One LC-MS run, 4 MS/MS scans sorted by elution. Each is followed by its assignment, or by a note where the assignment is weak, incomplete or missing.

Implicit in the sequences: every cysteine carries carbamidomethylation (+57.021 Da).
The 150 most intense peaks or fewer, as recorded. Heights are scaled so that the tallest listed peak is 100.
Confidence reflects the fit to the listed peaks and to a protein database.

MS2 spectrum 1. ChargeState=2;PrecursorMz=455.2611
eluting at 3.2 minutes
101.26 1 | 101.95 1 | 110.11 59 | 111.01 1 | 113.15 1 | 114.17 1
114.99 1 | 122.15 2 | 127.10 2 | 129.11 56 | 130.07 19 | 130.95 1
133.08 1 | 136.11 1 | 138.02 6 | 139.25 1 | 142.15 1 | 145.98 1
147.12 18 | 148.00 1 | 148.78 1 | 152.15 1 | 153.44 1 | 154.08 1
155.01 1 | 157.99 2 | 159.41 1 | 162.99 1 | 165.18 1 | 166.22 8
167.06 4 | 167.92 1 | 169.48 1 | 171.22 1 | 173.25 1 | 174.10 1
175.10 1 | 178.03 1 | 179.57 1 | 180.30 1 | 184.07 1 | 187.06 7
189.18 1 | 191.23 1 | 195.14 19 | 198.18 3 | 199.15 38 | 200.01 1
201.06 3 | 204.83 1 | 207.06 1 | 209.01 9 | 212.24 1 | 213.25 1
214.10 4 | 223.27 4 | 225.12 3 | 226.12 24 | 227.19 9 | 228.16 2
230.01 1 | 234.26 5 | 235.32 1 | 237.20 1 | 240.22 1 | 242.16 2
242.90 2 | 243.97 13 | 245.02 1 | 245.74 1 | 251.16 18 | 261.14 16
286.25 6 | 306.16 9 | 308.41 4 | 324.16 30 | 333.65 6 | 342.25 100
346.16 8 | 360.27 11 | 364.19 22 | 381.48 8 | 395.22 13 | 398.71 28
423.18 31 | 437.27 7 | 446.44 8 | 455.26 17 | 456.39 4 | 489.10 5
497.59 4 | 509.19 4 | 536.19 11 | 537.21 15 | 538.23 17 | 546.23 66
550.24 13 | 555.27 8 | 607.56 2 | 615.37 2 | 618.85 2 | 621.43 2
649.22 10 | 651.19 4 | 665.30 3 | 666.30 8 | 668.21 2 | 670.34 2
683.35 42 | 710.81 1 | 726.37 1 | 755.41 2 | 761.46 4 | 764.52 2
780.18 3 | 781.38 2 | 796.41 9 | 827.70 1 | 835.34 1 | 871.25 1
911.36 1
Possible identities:
1. ILHGEVNK: confident, 99%
Peaks accounted for:
y1 147.12
y2 261.14
y3 360.27
y5 546.23
y6 683.35
y7 796.41
y7++ 398.71
b2 227.19
b3 364.19
b5 550.24
b6 649.22
y1-H2O 129.11
y6-H2O 665.30
y6-NH3 666.30
b2-H2O 209.01
b3-H2O 346.16
a2 199.15
a6 621.43
y6++ or y3-H2O 342.25
parent-H2O++ 446.44
imm(H) 110.11

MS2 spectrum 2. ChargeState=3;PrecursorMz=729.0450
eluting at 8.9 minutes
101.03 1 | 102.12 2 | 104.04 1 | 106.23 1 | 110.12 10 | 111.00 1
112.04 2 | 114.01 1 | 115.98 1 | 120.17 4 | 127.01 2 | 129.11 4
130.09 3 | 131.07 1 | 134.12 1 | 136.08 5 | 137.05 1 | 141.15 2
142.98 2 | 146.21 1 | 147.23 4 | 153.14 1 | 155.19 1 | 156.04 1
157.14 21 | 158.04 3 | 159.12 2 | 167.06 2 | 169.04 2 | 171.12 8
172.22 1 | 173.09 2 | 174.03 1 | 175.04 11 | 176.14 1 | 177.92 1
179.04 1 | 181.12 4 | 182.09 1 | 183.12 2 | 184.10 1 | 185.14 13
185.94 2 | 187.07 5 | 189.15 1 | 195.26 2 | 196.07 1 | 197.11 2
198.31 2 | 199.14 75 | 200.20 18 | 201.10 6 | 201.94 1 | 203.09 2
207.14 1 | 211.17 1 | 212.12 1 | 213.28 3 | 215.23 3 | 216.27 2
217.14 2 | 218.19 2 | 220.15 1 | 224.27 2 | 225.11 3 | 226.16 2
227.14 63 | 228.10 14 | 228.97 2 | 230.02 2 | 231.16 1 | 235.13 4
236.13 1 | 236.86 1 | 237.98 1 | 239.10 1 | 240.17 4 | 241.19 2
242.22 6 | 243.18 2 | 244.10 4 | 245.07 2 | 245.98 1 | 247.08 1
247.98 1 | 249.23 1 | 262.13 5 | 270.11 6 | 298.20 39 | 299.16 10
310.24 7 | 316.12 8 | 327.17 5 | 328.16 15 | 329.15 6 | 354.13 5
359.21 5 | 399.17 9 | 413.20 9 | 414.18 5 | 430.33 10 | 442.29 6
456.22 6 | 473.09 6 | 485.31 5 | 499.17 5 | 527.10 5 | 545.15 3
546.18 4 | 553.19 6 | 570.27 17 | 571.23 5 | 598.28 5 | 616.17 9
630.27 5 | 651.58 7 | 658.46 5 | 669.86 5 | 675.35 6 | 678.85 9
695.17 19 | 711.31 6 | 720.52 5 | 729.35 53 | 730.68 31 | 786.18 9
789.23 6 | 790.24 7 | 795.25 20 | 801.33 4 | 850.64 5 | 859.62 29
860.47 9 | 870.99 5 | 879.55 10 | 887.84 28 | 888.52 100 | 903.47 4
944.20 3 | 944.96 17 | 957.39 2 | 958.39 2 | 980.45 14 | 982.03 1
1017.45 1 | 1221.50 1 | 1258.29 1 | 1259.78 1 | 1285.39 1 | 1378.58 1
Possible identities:
1. LIAIGEEASAQQDTANELRR: probable, 90%
Peaks accounted for:
y1 175.04
y7++ 430.33
y10++ 616.17
y11++ 651.58
y12++ 695.17
y14++ 795.25
y16++ 887.84
y17++ 944.96
y18++ 980.45
b2 227.14
b3 298.20
b8++ 399.17
y1-H2O 157.14
a2 199.14
a3 270.11
y14-H2O++ or y14-NH3++ 786.18
y15++ or y7 859.62

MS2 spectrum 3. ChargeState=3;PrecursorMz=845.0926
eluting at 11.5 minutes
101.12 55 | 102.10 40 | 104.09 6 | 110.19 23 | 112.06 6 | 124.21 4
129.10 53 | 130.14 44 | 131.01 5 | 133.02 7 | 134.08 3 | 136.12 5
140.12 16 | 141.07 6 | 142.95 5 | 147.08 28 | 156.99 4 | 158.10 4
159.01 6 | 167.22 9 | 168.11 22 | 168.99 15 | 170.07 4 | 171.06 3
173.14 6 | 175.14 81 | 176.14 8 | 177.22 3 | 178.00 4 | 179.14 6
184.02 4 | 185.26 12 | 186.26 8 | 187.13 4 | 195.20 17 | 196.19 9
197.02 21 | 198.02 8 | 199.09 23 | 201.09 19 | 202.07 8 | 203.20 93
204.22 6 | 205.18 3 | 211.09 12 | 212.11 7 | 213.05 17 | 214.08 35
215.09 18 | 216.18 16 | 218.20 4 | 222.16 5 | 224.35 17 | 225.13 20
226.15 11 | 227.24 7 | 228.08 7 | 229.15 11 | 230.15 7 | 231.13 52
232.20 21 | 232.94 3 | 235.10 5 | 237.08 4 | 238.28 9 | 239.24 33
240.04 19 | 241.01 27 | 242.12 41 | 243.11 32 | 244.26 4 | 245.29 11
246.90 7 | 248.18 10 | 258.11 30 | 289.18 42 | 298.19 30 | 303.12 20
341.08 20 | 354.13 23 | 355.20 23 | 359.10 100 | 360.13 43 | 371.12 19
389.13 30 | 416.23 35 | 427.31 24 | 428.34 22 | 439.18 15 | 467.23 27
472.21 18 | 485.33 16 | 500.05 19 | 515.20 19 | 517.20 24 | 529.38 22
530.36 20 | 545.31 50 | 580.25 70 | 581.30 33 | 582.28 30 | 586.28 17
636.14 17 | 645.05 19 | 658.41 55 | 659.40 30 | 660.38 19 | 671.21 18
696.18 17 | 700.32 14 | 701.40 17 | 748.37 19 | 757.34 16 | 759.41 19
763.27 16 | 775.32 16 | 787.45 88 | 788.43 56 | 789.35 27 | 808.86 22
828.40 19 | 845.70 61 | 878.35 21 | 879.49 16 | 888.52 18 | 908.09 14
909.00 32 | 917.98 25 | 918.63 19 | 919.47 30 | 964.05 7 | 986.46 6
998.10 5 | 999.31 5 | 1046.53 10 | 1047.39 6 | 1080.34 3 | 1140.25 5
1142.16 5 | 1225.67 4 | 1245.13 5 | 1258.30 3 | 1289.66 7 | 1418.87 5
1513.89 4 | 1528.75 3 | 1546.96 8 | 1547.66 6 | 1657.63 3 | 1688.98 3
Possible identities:
1. TEQLLDCKQELEQMEIELKR: confident, 99%
Peaks accounted for:
y1 175.14
y2 303.12
y3 416.23
y4 545.31
y5 658.41
y6 787.45
y7 918.63
y8 1046.53
y10++ 645.05
b2 231.13
b3 359.10
b4 472.21
b6 700.32
b13++ 808.86
y12-NH3 1528.75
y13-H2O++ 828.40
b2-H2O 213.05
b3-H2O 341.08
a2 203.20
imm(M) 104.09
y5 13C 659.40
y6 13C 788.43
y8 13C 1047.39

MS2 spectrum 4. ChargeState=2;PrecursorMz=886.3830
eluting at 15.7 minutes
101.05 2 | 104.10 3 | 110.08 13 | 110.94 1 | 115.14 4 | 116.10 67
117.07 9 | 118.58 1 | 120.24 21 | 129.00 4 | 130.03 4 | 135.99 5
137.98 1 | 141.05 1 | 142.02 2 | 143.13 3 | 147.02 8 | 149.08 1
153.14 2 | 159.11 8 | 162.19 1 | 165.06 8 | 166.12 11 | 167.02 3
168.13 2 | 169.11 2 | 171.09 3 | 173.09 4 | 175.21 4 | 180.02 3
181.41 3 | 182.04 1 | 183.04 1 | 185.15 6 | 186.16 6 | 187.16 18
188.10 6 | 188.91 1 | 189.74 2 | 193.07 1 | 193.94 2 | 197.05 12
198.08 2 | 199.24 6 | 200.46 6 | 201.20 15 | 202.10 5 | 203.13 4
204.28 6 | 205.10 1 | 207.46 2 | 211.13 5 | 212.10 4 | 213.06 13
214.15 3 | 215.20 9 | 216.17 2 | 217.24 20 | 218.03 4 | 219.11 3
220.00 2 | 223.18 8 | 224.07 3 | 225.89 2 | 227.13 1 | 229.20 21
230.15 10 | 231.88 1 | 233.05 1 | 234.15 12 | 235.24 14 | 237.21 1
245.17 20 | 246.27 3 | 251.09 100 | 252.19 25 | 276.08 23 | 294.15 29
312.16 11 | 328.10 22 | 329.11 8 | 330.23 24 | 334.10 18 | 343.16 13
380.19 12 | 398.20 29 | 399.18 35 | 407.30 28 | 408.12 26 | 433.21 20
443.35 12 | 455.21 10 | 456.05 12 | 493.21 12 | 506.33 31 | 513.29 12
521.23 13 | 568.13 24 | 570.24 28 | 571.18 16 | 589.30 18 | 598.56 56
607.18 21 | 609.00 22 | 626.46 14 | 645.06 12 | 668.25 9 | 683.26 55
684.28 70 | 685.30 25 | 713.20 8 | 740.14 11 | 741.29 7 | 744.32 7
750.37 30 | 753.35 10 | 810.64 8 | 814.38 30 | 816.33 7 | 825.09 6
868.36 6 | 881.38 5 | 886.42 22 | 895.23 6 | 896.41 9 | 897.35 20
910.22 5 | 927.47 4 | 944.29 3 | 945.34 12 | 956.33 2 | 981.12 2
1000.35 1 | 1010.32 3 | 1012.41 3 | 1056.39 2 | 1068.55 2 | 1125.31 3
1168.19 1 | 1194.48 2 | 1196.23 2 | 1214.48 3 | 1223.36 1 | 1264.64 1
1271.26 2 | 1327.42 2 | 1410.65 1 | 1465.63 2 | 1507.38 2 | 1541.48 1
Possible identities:
1. DAM[Oxidation]QSFMMPFYLM[Oxidation]K: likely, 65%
2. DAMQSFM[Oxidation]MPFYLM[Oxidation]K: unlikely, 25%
Peaks accounted for, taking the likeliest candidate:
y1 147.02
y2 294.15
y3 407.30
y4 570.24
y6 814.38
y7 945.34
b2 187.16
b3 334.10
y1-H2O 129.00
y2-H2O 276.08
y7-H2O 927.47
b2-H2O 169.11
a2 159.11
a5 521.23
a6 668.25
imm(M) 104.10
imm(F) 120.24
imm(Y) 135.99

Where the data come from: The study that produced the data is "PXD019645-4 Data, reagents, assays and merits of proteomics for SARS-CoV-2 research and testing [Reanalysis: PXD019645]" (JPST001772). Spectral libraries for DIA and PRM assays of viral proteins were also generated. Cell lysates digested, fractionated, analysed by LC-MS/MS on an Orbitrap Fusion Lumos. Proteolysis was carried out with trypsin. The measurements were made on Orbitrap Fusion Lumos. Fragments were measured at unit resolution, so match them within 0.5 m/z.